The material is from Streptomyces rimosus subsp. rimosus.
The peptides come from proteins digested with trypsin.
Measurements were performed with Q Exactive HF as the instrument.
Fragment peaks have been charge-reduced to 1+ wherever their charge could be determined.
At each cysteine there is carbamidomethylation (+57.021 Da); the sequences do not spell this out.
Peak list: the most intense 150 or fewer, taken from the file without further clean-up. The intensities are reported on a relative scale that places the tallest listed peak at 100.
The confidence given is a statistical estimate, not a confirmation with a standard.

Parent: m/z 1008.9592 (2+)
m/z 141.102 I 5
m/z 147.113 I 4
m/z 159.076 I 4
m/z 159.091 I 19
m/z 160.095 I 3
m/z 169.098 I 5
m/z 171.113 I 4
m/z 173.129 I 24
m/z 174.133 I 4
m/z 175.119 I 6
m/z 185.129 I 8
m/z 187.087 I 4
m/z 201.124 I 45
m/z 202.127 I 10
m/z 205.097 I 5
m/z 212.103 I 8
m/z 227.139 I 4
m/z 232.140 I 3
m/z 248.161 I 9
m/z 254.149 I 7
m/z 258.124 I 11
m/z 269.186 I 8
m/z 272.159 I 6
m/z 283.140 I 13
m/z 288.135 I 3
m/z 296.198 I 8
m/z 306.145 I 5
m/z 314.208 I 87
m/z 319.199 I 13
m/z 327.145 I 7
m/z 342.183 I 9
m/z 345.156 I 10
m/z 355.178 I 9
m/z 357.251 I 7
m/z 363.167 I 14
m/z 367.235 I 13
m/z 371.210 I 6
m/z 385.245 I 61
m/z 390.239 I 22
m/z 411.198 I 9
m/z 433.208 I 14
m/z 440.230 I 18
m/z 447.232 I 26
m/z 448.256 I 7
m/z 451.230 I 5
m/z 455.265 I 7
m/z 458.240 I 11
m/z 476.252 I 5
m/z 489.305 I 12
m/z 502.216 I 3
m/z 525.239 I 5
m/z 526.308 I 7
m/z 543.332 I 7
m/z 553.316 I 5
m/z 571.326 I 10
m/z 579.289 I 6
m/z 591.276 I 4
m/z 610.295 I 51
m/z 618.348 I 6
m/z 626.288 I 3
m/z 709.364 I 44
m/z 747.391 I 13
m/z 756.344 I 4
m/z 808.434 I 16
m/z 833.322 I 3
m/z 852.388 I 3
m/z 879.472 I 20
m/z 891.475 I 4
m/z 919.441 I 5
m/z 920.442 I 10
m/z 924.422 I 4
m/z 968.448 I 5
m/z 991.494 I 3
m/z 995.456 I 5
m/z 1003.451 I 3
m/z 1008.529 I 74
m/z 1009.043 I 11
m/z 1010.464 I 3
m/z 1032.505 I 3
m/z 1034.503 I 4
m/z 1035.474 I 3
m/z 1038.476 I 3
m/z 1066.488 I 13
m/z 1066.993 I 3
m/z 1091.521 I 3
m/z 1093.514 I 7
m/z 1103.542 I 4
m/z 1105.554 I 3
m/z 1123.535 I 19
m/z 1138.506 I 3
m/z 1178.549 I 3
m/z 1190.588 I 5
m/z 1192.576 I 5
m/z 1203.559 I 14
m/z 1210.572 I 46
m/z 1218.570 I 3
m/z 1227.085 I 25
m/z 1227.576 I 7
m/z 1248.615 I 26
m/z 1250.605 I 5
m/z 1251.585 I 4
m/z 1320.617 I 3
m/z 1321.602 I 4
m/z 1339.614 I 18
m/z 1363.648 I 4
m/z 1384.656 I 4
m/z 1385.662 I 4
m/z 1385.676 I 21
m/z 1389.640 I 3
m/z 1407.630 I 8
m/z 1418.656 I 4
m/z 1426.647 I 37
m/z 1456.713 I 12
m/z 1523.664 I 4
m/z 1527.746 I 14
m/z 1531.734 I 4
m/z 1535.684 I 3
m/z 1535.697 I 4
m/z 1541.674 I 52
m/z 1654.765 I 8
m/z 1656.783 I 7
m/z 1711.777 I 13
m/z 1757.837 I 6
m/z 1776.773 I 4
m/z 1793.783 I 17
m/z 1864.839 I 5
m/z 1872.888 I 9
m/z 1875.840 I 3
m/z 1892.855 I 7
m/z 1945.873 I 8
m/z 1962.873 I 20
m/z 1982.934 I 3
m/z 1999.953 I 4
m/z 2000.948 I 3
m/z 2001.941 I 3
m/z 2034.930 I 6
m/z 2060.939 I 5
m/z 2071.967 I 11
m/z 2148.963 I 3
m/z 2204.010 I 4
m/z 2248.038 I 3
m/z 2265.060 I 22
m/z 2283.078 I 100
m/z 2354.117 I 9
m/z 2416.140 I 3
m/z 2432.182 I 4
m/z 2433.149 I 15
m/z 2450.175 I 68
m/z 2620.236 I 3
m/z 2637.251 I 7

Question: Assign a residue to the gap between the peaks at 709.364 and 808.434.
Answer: The distance between the peaks is 99.070, which fits the residue mass of valine (V), 99.068.

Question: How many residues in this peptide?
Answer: 20 residues long.

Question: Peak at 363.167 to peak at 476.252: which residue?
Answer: The residue mass of leucine or isoleucine (L/I) is 113.084, which matches the gap of 113.085.

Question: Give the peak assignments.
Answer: y1 (175.119), y2 (232.140), y5 (447.232), y6 (610.295), y7 (709.364), y8 (808.434), y9 (879.472), y11 (1123.535), y12 (1210.572), y13 (1339.614), y14 (1426.647), y15 (1541.674), y16 (1654.765), y17 (1711.777), b2 (159.076), b3 (306.145), b4 (363.167), b5 (476.252), b6 (591.276), b14 (1407.630), y10-NH3 (991.494), y13-H2O (1321.602), y15-H2O (1523.664), b3-H2O (288.135), b4-H2O (345.156), b5-H2O (458.240), a5 (448.256), FGLD internal (433.208)

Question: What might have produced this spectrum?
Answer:
- SAFGLDSESDEAVVYGGTGR, confident